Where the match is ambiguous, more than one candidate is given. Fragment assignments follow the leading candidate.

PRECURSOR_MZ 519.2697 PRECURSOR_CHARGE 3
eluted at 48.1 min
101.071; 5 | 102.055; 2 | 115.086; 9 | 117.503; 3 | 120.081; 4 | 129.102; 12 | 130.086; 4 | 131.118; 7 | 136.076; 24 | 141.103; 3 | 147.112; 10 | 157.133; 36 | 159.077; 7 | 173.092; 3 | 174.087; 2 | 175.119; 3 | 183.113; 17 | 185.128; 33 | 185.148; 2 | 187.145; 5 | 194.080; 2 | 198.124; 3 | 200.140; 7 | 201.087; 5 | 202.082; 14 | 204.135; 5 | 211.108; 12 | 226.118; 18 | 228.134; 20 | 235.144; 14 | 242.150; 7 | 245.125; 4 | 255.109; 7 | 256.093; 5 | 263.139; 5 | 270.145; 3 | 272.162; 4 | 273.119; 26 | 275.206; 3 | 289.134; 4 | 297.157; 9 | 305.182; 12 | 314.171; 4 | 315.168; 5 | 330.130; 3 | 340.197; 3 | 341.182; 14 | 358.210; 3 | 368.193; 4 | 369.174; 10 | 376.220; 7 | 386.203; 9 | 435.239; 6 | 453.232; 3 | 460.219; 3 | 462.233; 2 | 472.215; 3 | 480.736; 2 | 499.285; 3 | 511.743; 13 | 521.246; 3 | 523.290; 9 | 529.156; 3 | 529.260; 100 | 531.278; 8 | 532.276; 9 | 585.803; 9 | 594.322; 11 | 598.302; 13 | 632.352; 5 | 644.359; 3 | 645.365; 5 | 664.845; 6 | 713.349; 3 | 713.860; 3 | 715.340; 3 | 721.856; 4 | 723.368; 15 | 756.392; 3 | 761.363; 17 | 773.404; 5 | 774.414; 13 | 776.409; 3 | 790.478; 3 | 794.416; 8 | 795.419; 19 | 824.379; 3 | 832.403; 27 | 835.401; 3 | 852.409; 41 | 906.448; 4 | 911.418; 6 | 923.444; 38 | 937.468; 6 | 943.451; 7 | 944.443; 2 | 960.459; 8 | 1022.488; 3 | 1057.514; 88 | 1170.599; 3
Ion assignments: 101.071 [immonium Q], 129.102 [y1-H2O], 130.086 [y1-NH3], 136.076 [immonium Y], 147.112 [y1], 159.077 [int SA], 174.087 [int NS-CO], 198.124 [int PQ-CO], 200.140 [a2], 202.082 [int NS], 211.108 [b2-NH3], 226.118 [int PQ], 228.134 [b2], 255.109 [int NSA-H2O], 272.162 [int SAI], 273.119 [int NSA], 275.206 [y2], 289.134 [int C[Carbamidomethyl]K], 297.157 [b3-H2O], 315.168 [b3], 358.210 [a4], 368.193 [b4-H2O], 369.174 [b4-NH3], 386.203 [b4], 435.239 [y3], 460.219 [int PQAY], 472.215 [y7-NH3^2+], 480.736 [y7^2+], 499.285 [b5], 529.260 [y8^2+], 585.803 [y9^2+], 598.302 [y4], 713.349 [y12-NH3^2+], 721.856 [y12^2+], 761.363 [y5], 832.403 [y6], 960.459 [y7], 1057.514 [y8], 1170.599 [y9]
Top candidate: LNSAIPQAYYC[Carbamidomethyl]KK
Conf.: confident
Other possibilities: none in contention
Modified residues: carbamidomethylation on C11; Chemical formula: C70H110N18O20S; Precursor mass error: +0.5 ppm; Explained intensity: 51%; Bonds covered: 12 of 12; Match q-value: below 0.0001; Protein's organism: Bacteroides intestinalis; Measured neutral mass: 1554.787 Da; Order taken from the database: none
Likely co-fragmented peptide: IAEEAFATGK [z=2] - 185.128 [b2], 204.135 [y2], 305.182 [y3], 314.171 [b3], 376.220 [y4], 523.290 [y5], 594.322 [y6], 723.368 [y7], 852.409 [y8], 923.444 [y9]

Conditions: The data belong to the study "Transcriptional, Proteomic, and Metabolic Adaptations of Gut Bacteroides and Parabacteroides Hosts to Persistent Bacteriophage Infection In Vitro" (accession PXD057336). For digestion, trypsin was used. Run on Orbitrap Exploris 480, fragmented with HCD.